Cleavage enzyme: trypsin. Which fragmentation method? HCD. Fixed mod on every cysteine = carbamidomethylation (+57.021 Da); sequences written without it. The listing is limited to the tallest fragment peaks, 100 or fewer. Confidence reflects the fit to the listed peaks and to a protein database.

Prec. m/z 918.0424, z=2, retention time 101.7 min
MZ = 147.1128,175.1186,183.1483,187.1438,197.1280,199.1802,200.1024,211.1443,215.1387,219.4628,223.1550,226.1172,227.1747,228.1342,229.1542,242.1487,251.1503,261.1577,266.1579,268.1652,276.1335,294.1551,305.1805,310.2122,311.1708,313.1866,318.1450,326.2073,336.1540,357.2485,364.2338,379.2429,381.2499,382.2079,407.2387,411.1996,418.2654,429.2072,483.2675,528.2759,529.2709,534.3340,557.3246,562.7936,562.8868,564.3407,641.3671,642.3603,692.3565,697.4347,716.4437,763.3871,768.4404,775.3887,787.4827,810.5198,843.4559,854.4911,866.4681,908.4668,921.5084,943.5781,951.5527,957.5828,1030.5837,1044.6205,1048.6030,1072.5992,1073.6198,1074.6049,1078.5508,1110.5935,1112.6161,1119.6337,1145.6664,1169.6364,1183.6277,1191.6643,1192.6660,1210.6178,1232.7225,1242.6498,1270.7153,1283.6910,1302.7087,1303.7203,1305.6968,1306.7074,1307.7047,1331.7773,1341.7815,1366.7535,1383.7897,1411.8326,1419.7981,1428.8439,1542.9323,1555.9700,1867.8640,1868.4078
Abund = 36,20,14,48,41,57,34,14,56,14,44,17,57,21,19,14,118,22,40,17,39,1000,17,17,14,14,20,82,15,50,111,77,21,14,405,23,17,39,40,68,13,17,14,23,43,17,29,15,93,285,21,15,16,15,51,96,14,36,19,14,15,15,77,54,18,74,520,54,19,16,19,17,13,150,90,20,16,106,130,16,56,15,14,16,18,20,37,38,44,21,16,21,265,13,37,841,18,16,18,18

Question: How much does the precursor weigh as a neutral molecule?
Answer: First m/z − 1.00728, then × 2: 1834.070 Da.

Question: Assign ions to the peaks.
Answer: y1 +K 147.1128, y3 +PL 357.2485, y5 +AE 557.3246, y8 +PSL 854.4911, y9 +P 951.5527, y10 +P 1048.6030, y11 +A 1119.6337, y12 +I 1232.7225, y13 +V 1331.7773, y14 +P 1428.8439, b2 +[Carbamyl]-LH 294.1551, b3 +I 407.2387, b6 +PVI 716.4437, b7 +A 787.4827, y10-H2O 1030.5837, y14-NH3 1411.8326, a2 266.1579, a3 379.2429, IP-CO internal 183.1483, PV internal 197.1280, IP internal 211.1443, HI-CO internal 223.1550, HI internal 251.1503, IPV internal 310.2122, PVIA internal 381.2499

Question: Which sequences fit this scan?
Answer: [Carbamyl]-LHIPVIAPPPSLAEPLK (prob. 99%)

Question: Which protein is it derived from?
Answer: Ankyrin repeat domain-containing protein 11 (ANKRD11, Q6UB99), residues 2486 to 2502.

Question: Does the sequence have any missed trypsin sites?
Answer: It has none.